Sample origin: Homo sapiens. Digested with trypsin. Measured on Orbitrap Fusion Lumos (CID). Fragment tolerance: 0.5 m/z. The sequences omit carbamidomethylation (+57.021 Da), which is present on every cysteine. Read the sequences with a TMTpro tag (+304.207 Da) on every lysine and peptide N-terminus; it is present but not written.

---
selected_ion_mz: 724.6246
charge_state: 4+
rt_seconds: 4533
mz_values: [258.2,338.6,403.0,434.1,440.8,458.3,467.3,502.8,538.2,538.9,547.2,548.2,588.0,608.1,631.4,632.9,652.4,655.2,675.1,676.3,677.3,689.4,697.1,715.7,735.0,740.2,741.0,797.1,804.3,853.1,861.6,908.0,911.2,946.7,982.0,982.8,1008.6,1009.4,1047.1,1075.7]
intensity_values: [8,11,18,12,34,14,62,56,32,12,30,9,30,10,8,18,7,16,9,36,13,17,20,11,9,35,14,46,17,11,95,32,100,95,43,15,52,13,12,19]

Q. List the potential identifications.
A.
* EIEQEAAVELSQLRDPQHDLDR (0.99)

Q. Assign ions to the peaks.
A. {"338.6": "b3++", "403.0": "y3", "434.1": "b1", "440.8": "y7++", "467.3": "b5++", "502.8": "b6++", "547.2": "b2", "548.2": "b2 iso1", "631.4": "y16+++", "632.9": "y10++", "652.4": "b9++", "655.2": "y5", "676.3": "b3", "677.3": "b3 iso1", "697.1": "y11++", "740.2": "y12++", "797.1": "y13++", "804.3": "b4", "861.6": "y14++", "908.0": "b21+++", "911.2": "y15++", "946.7": "y16++", "982.0": "y17++", "1008.6": "b15++"}

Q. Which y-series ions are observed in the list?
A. y3, y5, y7, y10, y11, y12, y13, y14, y15, y16 and y17.

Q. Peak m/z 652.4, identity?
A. Assignment for m/z 652.4: b9++, i.e. the first 9 residues (EIEQEAAVE), charge 2+.

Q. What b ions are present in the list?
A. b1, b2, b3, b4, b5, b6, b9, b15 and b21.

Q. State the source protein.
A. Cytochrome b-c1 complex subunit Rieske, mitochondrial (UQCRFS1, P47985), residues 183 to 204.